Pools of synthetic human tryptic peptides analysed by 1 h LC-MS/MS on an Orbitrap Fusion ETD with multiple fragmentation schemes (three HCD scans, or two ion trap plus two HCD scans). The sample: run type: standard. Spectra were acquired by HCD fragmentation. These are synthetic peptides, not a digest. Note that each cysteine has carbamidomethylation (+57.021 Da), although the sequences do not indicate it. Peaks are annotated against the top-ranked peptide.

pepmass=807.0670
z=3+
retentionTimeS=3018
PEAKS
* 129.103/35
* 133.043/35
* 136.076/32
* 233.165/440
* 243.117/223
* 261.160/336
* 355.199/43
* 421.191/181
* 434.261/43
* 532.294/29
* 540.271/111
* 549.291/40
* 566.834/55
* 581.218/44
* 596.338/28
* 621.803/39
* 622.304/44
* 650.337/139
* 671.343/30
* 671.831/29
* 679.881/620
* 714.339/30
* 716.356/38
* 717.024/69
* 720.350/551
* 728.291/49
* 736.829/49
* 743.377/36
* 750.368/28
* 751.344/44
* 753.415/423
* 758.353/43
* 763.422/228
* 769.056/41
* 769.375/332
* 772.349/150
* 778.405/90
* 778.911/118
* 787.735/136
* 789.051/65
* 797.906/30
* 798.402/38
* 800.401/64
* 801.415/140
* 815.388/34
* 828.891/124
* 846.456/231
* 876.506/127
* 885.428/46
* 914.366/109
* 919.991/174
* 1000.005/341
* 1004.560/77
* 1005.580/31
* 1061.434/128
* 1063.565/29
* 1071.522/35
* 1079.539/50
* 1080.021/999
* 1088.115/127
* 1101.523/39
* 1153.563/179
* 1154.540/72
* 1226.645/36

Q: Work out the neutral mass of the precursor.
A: Evaluating 3 × (m/z − 1.00728) gives 2418.179 Da.

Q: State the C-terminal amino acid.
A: Lysine, K.

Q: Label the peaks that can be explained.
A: 434.261 y4, 549.291 y5 +D, 650.337 y6 +T, 763.422 y7 +L, 876.506 y8 +I, 1004.560 y10 +GA, 566.834 y11^2 +K, 679.881 y13^2 +PE, 753.415 y14^2 +F, 846.456 y15^2 +W, 919.991 y16^2 +F, 1000.005 y17^2 +C, 1080.021 y18^2 +C, 720.350 y18^3, 1153.563 y19^2 +F, 769.375 y19^3, 261.160 b2 +IF, 421.191 b3 +C, 581.218 b4 +C, 728.291 b5 +F, 914.366 b6 +W, 1061.434 b7 +F, 736.829 b11^2, 772.349 b12^2 +A, 828.891 b13^2 +I, 885.428 b14^2 +L, 129.103 y1-H2O, 233.165 a2, 355.199 internal PEK, 596.338 internal PEKGAI, 133.043 immonium C(cam)

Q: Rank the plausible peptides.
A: IFCCFWFPEKGAILTDTSVK
Match confidence: near certain